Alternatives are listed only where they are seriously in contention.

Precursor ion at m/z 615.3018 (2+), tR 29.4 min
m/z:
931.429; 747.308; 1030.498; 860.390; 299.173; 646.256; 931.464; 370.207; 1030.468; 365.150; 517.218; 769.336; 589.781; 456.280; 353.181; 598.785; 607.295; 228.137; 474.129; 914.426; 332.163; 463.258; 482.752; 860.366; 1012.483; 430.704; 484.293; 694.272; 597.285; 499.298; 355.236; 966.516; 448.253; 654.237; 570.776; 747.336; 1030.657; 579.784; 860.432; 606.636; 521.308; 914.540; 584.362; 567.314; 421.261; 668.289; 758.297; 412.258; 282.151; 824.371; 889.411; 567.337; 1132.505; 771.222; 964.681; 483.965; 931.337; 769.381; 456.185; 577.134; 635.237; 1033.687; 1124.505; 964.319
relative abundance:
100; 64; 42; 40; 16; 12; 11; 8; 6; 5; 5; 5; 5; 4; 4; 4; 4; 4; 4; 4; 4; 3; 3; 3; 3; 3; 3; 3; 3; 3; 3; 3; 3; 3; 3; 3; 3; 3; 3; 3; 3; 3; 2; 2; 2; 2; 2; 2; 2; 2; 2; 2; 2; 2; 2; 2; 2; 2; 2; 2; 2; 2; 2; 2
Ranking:
- AQVALTEY[Phospho]VR: very high
PTMs: phosphorylation on Y8
Formula: C51H85N14O19P
Calculated mass: 1228.5853 Da
Mass error: +3.0 ppm
Protein match: Nuclear receptor subfamily 2 group F member 6 (NR2F6, P10588)
Residues: 331-340
Protein's organism: Homo sapiens
Neutral mass: 1228.589 Da
Residues the ladder does not order: Y8-R10
Identified fragments:
931.429 y7
747.308 y5
1030.498 y8
860.390 y6
299.173 b3
646.256 y4
370.207 b4
365.150 y5-H2O++
517.218 y3
353.181 b4-NH3
474.129 internal TEY[Phospho]
1012.483 y8-H2O
430.704 y6++
570.776 y9-H2O++
579.784 y9++
567.314 b6-NH3
412.258 internal QVAL

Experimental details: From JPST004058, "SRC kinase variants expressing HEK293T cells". Species sampled: Homo sapiens. Recorded for this sample: strain: HEK293T; material: cell lysate; extract: TiO2 phosphopeptide enrichment. Protein digestion was performed with trypsin.